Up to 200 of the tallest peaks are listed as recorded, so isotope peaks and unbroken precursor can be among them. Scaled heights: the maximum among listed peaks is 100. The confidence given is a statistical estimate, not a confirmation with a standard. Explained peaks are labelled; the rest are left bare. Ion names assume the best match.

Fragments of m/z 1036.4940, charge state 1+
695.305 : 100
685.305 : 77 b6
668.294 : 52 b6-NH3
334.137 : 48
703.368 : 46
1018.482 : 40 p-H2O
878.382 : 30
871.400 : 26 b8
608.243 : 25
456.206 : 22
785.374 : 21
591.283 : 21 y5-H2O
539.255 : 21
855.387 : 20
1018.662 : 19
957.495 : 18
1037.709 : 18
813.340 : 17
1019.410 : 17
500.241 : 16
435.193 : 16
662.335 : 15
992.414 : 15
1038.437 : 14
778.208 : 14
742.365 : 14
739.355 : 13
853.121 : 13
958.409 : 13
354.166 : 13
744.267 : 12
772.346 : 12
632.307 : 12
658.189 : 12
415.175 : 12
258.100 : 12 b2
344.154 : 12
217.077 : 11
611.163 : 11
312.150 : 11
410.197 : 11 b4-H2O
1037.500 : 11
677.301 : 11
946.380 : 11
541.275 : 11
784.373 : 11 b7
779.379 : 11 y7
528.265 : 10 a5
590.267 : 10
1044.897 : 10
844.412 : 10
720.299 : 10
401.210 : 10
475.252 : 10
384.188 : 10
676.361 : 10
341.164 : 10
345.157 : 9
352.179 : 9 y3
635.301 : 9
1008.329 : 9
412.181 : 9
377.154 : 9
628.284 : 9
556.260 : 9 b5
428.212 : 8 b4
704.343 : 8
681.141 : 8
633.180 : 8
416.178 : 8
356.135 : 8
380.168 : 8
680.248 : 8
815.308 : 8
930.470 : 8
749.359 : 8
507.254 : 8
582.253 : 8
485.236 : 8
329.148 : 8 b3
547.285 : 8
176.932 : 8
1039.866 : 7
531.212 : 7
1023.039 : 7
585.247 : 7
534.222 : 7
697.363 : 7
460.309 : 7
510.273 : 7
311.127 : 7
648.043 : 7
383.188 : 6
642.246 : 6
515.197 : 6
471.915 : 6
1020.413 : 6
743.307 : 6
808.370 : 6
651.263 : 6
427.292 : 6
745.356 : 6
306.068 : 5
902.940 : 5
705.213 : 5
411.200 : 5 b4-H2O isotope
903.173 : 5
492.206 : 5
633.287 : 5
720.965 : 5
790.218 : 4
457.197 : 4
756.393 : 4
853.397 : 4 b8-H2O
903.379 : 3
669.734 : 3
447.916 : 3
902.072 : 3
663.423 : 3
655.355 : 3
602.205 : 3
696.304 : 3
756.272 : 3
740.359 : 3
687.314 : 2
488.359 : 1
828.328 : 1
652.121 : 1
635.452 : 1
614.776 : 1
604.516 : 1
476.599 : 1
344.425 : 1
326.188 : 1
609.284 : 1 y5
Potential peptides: {"QEAVQEVSF": "very strong, 98%"}
Chemical formula: C45H69N11O17
Theoretical neutral mass: 1035.4873 Da
Explained intensity: 21%
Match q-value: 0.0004
Source protein: Microtubule-associated serine/threonine-protein kinase 3 (MAST3, O60307)
Protein positions: 1266-1274
Observed mass: 1035.487 Da
Residues whose order the peaks leave open: Q1-E2

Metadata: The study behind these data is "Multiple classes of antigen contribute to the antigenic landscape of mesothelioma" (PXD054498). This one is from Homo sapiens. Recorded for this sample: material: pleural effusion cells; clinical group: epithelioid malignant pleural mesothelioma; extract: HLA class I peptides (W6/32 immunoprecipitation). The peptides were not produced by a protease digestion step. Source instrument: Bruker Daltonics timsTOF series.